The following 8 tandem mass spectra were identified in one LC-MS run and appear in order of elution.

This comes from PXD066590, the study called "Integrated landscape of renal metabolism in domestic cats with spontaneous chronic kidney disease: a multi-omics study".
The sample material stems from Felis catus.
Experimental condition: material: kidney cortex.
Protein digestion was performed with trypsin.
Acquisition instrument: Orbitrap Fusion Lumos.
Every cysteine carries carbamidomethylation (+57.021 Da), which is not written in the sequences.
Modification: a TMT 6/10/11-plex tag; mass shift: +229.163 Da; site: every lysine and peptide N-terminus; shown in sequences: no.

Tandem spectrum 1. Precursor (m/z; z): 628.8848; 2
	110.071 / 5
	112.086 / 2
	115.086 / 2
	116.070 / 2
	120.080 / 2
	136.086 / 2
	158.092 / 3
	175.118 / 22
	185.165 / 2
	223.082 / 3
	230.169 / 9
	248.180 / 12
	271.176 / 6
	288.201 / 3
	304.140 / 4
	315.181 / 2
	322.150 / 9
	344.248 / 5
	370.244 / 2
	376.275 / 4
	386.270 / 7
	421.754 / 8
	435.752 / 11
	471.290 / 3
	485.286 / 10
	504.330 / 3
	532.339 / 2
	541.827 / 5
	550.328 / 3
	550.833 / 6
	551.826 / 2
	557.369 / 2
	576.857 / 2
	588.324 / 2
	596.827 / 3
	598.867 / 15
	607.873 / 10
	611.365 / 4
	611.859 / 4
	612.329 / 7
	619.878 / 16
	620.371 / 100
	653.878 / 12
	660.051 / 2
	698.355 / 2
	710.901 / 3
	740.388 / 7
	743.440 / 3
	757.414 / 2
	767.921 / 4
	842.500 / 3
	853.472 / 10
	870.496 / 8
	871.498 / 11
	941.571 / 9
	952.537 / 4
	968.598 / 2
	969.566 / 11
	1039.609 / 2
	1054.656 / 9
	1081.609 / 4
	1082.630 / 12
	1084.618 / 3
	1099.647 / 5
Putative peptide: RQDGALVLR 0.95
Mods: only the fixed ones; Precursor mass error: -1.0 ppm; Protein's organism: Felis catus
Peak assignments:
175.12: y1
288.20: y2
743.44: y7
871.50: y8
386.27: b1
757.41: b5
870.50: b6
435.75: b6^2
969.57: b7
485.29: b7^2
541.83: b8^2
158.09: y1-NH3
271.18: y2-NH3
370.24: y3-NH3
612.33: b3-NH3
740.39: b5-NH3
853.47: b6-NH3
952.54: b7-NH3
842.50: a6
941.57: a7
619.88: precursor-H2O^2
620.37: precursor-NH3^2
112.09: immonium R-NH3
230.17: cleaved tag

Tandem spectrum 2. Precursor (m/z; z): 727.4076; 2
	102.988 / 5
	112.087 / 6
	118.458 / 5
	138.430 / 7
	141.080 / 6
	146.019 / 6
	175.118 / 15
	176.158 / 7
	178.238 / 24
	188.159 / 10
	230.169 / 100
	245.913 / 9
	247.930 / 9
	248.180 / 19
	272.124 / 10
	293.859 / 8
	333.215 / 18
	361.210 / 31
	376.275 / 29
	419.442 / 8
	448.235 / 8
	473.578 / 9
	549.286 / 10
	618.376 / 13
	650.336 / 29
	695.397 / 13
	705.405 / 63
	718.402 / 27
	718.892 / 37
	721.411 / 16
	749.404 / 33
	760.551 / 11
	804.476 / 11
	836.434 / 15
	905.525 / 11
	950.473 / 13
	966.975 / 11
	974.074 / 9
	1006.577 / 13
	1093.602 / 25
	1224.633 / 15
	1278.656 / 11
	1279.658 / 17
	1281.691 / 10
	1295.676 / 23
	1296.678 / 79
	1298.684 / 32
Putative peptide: MSTTVSNQK 0.99
Mods: only the fixed ones; Precursor mass error: -0.4 ppm
Peak assignments:
376.28: y1
618.38: y3
705.41: y4
804.48: y5
905.53: y6
1006.58: y7
1093.60: y8
361.21: b1
549.29: b3
650.34: b4
749.40: b5
836.43: b6
950.47: b7
333.22: a1
721.41: a5
718.40: precursor-H2O^2
718.89: precursor-NH3^2
230.17: cleaved tag

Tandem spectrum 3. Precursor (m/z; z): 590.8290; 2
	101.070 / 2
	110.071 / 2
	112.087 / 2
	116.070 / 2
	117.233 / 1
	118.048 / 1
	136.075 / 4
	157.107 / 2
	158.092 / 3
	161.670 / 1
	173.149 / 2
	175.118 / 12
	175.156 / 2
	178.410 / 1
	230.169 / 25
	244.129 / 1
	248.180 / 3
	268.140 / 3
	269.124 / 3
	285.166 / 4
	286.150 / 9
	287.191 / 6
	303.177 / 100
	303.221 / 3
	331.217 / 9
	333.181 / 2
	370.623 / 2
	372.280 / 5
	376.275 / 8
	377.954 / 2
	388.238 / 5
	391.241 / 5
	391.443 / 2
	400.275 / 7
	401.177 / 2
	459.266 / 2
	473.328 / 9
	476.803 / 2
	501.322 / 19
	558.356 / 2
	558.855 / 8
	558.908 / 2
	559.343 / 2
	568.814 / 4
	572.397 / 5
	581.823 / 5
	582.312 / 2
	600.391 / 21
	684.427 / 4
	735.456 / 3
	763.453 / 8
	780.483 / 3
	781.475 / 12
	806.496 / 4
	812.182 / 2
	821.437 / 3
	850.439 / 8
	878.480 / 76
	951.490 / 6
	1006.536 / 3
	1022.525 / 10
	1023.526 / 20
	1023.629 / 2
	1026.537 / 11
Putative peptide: TGLVYDQR 0.99
Mods: only the fixed ones; Precursor mass error: -1.4 ppm; Protein's organism: Felis catus
Peak assignments:
175.12: y1
303.18: y2
850.44: y7
331.22: b1
388.24: b2
501.32: b3
600.39: b4
763.45: b5
878.48: b6
1006.54: b7
157.11: y1-H2O
158.09: y1-NH3
285.17: y2-H2O
286.15: y2-NH3
401.18: y3-NH3
303.22: a1
473.33: a3
572.40: a4
735.46: a5
581.82: precursor-H2O^2
582.31: precursor-NH3^2
101.07: immonium Q
112.09: immonium R-NH3
136.08: immonium Y
230.17: cleaved tag

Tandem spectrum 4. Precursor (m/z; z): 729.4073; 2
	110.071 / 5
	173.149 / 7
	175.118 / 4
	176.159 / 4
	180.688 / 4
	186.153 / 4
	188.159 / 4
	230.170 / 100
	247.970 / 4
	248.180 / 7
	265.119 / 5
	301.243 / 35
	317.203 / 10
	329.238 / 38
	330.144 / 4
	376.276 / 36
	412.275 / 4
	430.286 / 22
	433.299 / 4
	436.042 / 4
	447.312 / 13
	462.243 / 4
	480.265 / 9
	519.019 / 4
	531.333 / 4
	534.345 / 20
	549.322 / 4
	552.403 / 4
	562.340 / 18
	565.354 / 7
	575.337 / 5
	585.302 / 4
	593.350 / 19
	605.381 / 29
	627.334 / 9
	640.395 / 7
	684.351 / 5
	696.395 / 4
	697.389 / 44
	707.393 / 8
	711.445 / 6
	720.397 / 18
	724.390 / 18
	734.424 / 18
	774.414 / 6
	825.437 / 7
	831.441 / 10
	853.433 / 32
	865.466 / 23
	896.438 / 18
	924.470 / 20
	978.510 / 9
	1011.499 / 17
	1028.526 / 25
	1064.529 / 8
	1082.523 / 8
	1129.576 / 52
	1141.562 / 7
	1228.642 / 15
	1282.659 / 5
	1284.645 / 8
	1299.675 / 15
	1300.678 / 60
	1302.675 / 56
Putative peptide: VTYMEASAK 0.99
Mods: only the fixed ones; Precursor mass error: -0.1 ppm; Protein's organism: Felis catus
Peak assignments:
376.28: y1
447.31: y2
534.35: y3
605.38: y4
734.42: y5
865.47: y6
1028.53: y7
1129.58: y8
329.24: b1
430.29: b2
593.35: b3
724.39: b4
853.43: b5
924.47: b6
1011.50: b7
412.28: b2-H2O
575.34: b3-H2O
1064.53: b8-H2O
301.24: a1
565.35: a3
696.40: a4
825.44: a5
720.40: precursor-H2O^2
265.12: int TY
230.17: cleaved tag

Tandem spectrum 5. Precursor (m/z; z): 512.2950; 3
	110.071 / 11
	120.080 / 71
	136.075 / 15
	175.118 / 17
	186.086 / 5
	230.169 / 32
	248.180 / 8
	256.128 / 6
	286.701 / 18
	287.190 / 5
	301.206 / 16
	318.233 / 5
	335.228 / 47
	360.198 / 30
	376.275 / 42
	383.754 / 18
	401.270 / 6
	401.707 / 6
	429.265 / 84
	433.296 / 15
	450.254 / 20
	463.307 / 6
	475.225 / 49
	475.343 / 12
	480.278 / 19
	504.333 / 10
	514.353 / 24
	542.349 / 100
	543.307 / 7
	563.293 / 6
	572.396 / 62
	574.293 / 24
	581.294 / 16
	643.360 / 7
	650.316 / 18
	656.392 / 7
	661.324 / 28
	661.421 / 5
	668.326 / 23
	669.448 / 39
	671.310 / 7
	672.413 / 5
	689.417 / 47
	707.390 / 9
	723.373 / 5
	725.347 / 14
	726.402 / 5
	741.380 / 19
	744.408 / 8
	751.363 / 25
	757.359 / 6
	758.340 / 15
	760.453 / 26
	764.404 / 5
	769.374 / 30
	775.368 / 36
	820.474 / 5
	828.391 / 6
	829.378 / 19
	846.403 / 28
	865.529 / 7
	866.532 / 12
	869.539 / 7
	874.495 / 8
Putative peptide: GYMSTPPPVK 0.99
Mods: only the fixed ones; Precursor mass error: +0.1 ppm; Protein's organism: Felis catus
Peak assignments:
376.28: y1
475.34: y2
572.40: y3
286.70: y3^2
669.45: y4
335.23: y4^2
383.75: y5^2
287.19: b1
450.25: b2
581.29: b3
668.33: b4
769.37: b5
650.32: b4-H2O
751.36: b5-H2O
741.38: a5
136.08: immonium Y
230.17: cleaved tag

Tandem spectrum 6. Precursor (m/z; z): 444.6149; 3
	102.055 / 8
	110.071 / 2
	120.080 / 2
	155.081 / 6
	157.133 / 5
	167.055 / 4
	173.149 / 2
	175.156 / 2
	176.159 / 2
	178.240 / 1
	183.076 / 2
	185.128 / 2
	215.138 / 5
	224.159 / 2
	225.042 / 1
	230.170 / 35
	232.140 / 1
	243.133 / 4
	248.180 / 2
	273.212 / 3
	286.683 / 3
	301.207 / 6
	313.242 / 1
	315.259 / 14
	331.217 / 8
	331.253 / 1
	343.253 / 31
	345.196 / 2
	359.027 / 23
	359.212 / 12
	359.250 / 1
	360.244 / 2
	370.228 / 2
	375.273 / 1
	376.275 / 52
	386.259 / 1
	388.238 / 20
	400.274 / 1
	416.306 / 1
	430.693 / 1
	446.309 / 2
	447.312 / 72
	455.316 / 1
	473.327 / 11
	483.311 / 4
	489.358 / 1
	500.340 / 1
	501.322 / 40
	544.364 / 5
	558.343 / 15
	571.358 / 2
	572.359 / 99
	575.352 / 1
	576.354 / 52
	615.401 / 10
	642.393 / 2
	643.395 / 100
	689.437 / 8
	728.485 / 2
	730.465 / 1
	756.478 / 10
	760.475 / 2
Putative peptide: ASIAALEAK 0.99
Mods: only the fixed ones; Precursor mass error: +0.2 ppm; Protein's organism: Felis catus
Peak assignments:
376.28: y1
447.31: y2
224.16: y2^2
576.35: y3
689.44: y4
760.48: y5
301.21: b1
388.24: b2
501.32: b3
572.36: b4
643.40: b5
756.48: b6
359.25: y1-NH3
558.34: y3-H2O
370.23: b2-H2O
483.31: b3-H2O
273.21: a1
360.24: a2
473.33: a3
544.36: a4
615.40: a5
728.49: a6
157.13: int IA-CO
185.13: int IA
215.14: int LE-CO
243.13: int LE
102.06: immonium E
230.17: cleaved tag

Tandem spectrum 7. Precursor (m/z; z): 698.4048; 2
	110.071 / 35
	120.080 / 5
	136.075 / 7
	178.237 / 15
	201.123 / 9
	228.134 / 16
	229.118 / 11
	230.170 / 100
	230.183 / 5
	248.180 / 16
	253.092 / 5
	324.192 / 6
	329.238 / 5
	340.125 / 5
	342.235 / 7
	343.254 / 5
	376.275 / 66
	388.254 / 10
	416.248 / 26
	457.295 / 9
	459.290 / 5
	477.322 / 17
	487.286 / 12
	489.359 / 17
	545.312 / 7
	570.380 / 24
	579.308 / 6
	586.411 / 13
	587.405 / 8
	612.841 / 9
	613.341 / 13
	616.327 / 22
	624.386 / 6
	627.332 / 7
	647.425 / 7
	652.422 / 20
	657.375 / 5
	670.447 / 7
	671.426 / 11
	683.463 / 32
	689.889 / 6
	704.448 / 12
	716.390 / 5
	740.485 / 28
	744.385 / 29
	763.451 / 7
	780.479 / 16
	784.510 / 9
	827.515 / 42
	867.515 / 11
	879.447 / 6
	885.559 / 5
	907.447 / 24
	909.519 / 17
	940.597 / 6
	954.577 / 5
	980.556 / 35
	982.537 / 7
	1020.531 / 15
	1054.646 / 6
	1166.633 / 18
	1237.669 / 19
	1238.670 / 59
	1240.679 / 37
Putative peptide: WAEQYLK 0.99
Mods: only the fixed ones; Precursor mass error: -1.0 ppm; Protein's organism: Felis catus
Peak assignments:
376.28: y1
489.36: y2
652.42: y3
780.48: y4
909.52: y5
980.56: y6
416.25: b1
487.29: b2
616.33: b3
744.39: b4
907.45: b5
1020.53: b6
763.45: y4-NH3
388.25: a1
459.29: a2
716.39: a4
879.45: a5
689.89: precursor-NH3^2
136.08: immonium Y
230.17: cleaved tag

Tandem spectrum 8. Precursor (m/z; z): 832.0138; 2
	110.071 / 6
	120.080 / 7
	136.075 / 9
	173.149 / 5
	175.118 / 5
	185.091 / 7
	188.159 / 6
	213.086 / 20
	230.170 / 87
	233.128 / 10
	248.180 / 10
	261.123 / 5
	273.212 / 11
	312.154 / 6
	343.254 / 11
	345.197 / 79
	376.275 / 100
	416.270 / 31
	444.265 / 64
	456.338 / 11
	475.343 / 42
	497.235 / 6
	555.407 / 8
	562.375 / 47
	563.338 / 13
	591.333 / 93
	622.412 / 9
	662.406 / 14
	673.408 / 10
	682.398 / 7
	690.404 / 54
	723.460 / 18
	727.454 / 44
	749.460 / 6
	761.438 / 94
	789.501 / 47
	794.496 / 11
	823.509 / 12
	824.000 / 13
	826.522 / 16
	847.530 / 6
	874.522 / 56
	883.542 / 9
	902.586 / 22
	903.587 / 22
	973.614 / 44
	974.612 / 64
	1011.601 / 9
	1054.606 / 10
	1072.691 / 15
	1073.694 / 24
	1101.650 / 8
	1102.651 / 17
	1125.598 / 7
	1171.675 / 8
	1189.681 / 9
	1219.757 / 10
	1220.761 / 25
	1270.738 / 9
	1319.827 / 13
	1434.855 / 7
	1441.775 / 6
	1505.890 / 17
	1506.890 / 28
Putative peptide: DVFVAIVQSVK 0.99
Mods: only the fixed ones; Precursor mass error: +0.5 ppm; Protein's organism: Felis catus
Peak assignments:
376.28: y1
475.34: y2
562.38: y3
789.50: y5
902.59: y6
973.61: y7
1072.69: y8
1219.76: y9
345.20: b1
444.27: b2
591.33: b3
690.40: b4
761.44: b5
874.52: b6
1101.65: b8
673.41: y4-NH3
416.27: a2
563.34: a3
662.41: a4
120.08: immonium F
230.17: cleaved tag
903.59: y6 13C